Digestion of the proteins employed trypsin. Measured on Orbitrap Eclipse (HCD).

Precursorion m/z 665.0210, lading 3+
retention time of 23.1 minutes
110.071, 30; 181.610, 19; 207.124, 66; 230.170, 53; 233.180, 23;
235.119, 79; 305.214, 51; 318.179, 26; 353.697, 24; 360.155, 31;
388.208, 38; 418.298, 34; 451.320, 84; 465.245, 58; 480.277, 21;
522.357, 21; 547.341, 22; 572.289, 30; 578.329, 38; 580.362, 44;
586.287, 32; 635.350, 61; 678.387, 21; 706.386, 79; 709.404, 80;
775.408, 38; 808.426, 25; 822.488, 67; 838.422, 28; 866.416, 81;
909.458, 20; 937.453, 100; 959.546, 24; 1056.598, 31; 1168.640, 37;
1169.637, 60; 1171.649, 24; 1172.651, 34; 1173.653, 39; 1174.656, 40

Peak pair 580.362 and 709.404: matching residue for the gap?
Measured gap 129.042 versus residue mass 129.043: a match to glutamate (E).

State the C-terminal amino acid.
Lysine, i.e. K.

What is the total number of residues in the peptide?
12 residues long.

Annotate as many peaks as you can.
ion	m/z
imm(H)	110.071
internal-PH-CO	207.124
internal-PH	235.119
cleaved tag	305.214
y1	451.320
b1	465.245
y5^2+	480.277
b2	578.329
y2	580.362
b8^2+	586.287
b3	635.350
b4	706.386
y3	709.404
y4	822.488
a5	838.422
b5	866.416
a6	909.458
b6	937.453
y5	959.546
y6	1056.598

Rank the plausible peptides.
[TMTpro]-C[Carbamidomethyl]LGAC[Carbamidomethyl]APHLEEK[TMTpro]
Probability correct: 99%
Not ruled out: n/a

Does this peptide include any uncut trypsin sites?
Missed sites: 0.

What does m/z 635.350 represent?
m/z 635.350 is b3: the first 3 residues (CLG), charge 1+.

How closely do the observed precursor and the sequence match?
Calculated m/z 665.0212 implies an error of -0.3 ppm.